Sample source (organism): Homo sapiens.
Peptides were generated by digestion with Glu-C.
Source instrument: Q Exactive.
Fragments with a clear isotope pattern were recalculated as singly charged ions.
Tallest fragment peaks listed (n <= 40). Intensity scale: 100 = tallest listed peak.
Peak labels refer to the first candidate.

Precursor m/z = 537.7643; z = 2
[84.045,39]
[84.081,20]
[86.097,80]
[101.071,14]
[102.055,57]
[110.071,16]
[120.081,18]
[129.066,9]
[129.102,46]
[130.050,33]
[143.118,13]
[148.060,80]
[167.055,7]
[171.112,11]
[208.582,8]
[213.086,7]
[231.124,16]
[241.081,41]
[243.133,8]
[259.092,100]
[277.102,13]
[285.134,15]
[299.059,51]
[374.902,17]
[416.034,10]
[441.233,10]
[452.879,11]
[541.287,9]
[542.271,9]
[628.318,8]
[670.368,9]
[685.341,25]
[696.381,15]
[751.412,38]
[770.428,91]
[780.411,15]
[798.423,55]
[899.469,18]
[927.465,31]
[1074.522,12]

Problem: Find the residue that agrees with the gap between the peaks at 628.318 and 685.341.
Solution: The gap amounts to 57.023; the matching residue is glycine (G) at residue mass 57.021.

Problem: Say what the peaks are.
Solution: 84.045 -> E-H2O immonium, 84.081 -> K-NH3 immonium, 86.097 -> L/I immonium, 101.071 -> a2, 102.055 -> E immonium, 110.071 -> H immonium, 120.081 -> F immonium, 129.066 -> b2, 130.050 -> y1-H2O, 143.118 -> GL-CO internal, 148.060 -> y1, 171.112 -> GL internal, 243.133 -> LE internal, 259.092 -> y2-H2O, 277.102 -> y2, 285.134 -> HF internal, 541.287 -> b5, 628.318 -> b6, 685.341 -> b7, 770.428 -> a8, 780.411 -> b8-H2O, 798.423 -> b8, 899.469 -> a9, 927.465 -> b9, 1074.522 -> precursor

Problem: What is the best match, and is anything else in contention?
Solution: GAKHFSGLEE
Match probability: 99%
Also possible: nothing close

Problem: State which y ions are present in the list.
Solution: y1 and y2.

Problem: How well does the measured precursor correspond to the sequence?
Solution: Against the calculated m/z of 537.7644, the error is -0.1 ppm.